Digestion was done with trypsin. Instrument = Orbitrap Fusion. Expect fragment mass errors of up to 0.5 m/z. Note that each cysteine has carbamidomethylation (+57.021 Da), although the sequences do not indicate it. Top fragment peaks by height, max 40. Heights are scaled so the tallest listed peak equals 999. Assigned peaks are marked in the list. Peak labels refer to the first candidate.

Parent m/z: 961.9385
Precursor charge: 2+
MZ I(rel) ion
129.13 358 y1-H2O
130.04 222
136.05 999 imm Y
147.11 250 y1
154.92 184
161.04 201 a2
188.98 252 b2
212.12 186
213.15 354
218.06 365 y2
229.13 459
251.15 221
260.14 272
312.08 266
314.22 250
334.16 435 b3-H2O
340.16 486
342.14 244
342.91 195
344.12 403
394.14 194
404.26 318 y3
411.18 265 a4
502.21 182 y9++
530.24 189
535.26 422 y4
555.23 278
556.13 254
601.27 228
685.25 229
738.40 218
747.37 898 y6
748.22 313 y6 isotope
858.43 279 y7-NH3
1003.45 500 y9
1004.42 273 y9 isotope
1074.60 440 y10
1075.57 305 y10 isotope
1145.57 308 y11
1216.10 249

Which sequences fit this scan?
TSYSPGGQAAGAQPDMWAK (confidence 99%)

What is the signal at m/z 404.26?
m/z 404.26, ion y3, the last 3 residues (WAK), charge 1+.

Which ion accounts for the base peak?
m/z 136.05 is identified as imm Y, representing the immonium ion of tyrosine.

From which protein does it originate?
Prickle planar cell polarity protein 2 (Prickle2, A0ABK0LLG8), residues 426 to 444.

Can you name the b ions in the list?
b2.